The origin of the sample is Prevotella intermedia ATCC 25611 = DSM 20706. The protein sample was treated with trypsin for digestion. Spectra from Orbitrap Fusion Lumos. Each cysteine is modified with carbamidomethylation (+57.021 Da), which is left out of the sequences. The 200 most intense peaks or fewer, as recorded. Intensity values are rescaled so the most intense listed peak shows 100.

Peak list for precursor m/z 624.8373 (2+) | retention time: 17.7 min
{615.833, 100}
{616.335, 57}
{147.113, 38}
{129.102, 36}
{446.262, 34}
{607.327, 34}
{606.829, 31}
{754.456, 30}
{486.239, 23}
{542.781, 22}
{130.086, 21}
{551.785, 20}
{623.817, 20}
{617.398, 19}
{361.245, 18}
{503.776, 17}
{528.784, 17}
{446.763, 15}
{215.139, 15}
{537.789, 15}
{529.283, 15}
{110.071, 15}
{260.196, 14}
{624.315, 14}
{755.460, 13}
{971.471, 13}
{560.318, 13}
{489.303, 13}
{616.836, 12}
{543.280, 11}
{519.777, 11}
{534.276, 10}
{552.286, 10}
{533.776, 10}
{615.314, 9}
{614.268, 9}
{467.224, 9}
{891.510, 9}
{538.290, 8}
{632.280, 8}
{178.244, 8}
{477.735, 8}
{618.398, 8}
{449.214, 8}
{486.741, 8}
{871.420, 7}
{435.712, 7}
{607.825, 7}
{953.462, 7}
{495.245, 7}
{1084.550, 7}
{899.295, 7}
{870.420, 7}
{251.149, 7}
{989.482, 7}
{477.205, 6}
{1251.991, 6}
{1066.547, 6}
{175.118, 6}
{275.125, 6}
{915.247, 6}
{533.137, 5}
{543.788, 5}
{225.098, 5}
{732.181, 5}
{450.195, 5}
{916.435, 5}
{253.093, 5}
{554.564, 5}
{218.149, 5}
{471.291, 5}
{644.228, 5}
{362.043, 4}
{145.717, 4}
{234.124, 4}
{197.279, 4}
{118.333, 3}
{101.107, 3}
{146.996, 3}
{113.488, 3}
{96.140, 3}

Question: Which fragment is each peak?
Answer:
* 147.11 = y1+
* 260.20 = y2+
* 361.25 = y3+
* 489.30 = y4+
* 617.40 = y5+
* 754.46 = y6+
* 891.51 = y7+
* 446.26 = y7++
* 503.78 = y8++
* 560.32 = y9++
* 632.28 = b5+
* 989.48 = b8+
* 495.25 = b8++
* 551.79 = b9++
* 129.10 = y1-H2O+
* 130.09 = y1-NH3+
* 471.29 = y4-H2O+
* 477.21 = b4-H2O+
* 614.27 = b5-H2O+
* 870.42 = b7-H2O+
* 435.71 = b7-H2O++
* 971.47 = b8-H2O+
* 486.24 = b8-H2O++
* 1084.55 = b9-H2O+
* 542.78 = b9-H2O++
* 215.14 = a2+
* 615.83 = precursor-H2O++
* 225.10 = internal-DH-CO
* 253.09 = internal-DH
* 275.13 = internal-HH
* 101.11 = Imm-K
* 110.07 = Imm-H
* 446.76 = y7++ iso1
* 486.74 = b8-H2O++ iso1
* 543.28 = b9-H2O++ iso1
* 552.29 = b9++ iso1
* 616.34 = precursor-H2O++ iso1
* 616.84 = precursor-H2O++ iso2
* 618.40 = y5+ iso1
* 755.46 = y6+ iso1

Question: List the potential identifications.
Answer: ELDHHKQTIK 0.99

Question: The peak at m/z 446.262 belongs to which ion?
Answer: The ion y7++ accounts for m/z 446.262: the last 7 residues (HHKQTIK), charge 2+.

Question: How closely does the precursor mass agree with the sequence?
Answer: The error is -1.8 ppm, given a calculated m/z of 624.8384.

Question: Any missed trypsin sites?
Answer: The chain stayed uncut after K6, which makes 1.

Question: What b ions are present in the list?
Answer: b5, b8 and b9.